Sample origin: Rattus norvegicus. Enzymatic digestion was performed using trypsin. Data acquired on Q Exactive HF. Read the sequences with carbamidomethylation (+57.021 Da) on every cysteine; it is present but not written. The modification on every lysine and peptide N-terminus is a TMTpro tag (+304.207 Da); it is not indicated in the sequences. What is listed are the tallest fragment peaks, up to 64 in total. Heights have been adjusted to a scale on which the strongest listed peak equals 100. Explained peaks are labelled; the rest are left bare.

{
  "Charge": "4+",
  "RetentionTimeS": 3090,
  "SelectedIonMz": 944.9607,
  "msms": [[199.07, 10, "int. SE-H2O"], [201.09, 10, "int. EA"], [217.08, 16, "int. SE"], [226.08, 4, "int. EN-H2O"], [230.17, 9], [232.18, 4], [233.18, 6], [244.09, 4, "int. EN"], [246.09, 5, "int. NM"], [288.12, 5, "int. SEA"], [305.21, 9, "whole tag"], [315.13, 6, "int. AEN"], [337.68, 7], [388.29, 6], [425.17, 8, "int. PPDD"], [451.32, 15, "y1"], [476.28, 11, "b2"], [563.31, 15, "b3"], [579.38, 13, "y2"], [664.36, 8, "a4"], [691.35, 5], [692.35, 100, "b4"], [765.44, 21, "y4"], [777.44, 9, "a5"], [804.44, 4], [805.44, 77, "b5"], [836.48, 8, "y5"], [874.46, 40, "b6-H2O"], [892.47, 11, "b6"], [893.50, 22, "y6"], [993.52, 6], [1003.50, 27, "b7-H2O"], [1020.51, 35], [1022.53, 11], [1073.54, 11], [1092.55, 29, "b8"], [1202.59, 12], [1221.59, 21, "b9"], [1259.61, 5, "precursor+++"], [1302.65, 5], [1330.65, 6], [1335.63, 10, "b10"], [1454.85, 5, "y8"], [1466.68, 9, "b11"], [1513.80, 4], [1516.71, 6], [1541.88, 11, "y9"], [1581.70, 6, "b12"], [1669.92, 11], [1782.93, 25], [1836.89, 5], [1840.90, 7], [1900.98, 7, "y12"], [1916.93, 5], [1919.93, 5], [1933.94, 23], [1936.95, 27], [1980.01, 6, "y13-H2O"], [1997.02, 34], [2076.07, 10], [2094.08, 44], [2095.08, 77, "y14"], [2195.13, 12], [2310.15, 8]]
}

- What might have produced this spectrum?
  GNSELSEAENMDTPPDDESKEGAGEQK
Chance of being right: 0.99

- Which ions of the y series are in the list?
  y1, y2, y4, y5, y6, y8, y9, y12 and y14.

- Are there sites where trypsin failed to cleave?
  Yes: after K20 (1 in all).

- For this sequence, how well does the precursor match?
  Error in ppm: -0.4 (calculated m/z 944.9611).

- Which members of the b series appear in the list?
  b2, b3, b4, b5, b6, b8, b9, b10, b11 and b12.